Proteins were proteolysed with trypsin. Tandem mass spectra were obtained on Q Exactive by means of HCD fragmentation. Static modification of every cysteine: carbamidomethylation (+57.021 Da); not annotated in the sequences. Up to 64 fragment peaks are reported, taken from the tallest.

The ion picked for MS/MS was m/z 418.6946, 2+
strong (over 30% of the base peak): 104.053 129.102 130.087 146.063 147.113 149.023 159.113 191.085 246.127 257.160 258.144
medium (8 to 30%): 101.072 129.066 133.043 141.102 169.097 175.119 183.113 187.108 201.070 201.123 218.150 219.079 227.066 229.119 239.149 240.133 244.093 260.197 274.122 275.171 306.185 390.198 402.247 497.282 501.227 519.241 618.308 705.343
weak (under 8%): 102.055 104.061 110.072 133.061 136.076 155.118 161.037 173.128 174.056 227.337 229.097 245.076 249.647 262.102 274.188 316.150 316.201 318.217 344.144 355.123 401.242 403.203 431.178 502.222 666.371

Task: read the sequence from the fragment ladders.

The precursor appears at m/z 418.6946 with charge 2+; its neutral mass is 835.375 Da.

In the y series, reading runs from the C-terminus and begins at water plus a proton (19.018):
y1 147.113: +128.095 = K
y2 275.171: +128.058 = Q
y3 390.198: +115.027 = D
y4 519.241: +129.043 = E
y5 618.308: +99.067 = V
y6 705.343: +87.035 = S
Spacing between the final y ion and MH+: 131.04 = M

MSVEDQK, calculated mass 835.375 Da, is the peptide that was matched.

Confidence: 0.99
Annotation: 147.113 [y(1)] | 275.171 [y(2)] | 390.198 [y(3)] | 519.241 [y(4)] | 618.308 [y(5)] | 705.343 [y(6)] | 219.079 [b(2)] | 129.102 [y(1)-H2O] | 130.087 [y(1)-NH3] | 257.160 [y(2)-H2O] | 258.144 [y(2)-NH3] | 501.227 [y(4)-H2O] | 201.070 [b(2)-H2O] | 191.085 [a(2)] | 316.150 [int. SVE] | 344.144 [int. VED] | 431.178 [int. SVED] | 101.072 [immonium Q] | 102.055 [immonium E] | 104.053 [immonium M]